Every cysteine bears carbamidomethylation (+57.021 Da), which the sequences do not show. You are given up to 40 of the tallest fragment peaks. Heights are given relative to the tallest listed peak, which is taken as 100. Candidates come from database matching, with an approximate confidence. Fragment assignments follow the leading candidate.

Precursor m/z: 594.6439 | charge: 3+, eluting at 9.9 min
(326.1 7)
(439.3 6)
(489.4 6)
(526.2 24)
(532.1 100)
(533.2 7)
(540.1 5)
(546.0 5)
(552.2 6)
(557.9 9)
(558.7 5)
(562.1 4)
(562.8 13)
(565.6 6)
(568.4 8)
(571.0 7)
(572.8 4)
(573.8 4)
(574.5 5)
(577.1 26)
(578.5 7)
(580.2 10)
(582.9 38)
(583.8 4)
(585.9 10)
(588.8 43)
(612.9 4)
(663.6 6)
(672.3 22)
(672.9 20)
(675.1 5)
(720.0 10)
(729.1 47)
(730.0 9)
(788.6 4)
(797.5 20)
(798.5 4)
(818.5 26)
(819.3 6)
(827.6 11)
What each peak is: 326.1 [b_3]; 439.3 [b_4]; 489.4 [y_8^2]; 532.1 [y_13^3]; 557.9 [y_9^2]; 588.8 [parent-H2O^3]; 672.3 [y_11^2]; 675.1 [b_11^2]; 720.0 [y_12-H2O^2]; 729.1 [y_12^2]; 797.5 [y_13^2]; 818.5 [b_14^2]
ID: STHLTQHHRIHTGEK
Conf.: high, 99%
Lower-ranked matches: none found
Modifications: none
Elemental formula: C75H120N28O23
Precursor mass error: +1.0 ppm
Share of listed intensity explained: 54%
Order taken from the database: S1-T2, T5-Q6, H8-H11, T12-E14

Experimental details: Experimental condition: run type: standard; material: synthetic tryptic peptide pool. Fragmentation was carried out by CID, with Orbitrap Fusion ETD as the instrument. Fragments were measured at unit resolution, so match them within 0.5 m/z. Material: synthetic peptides.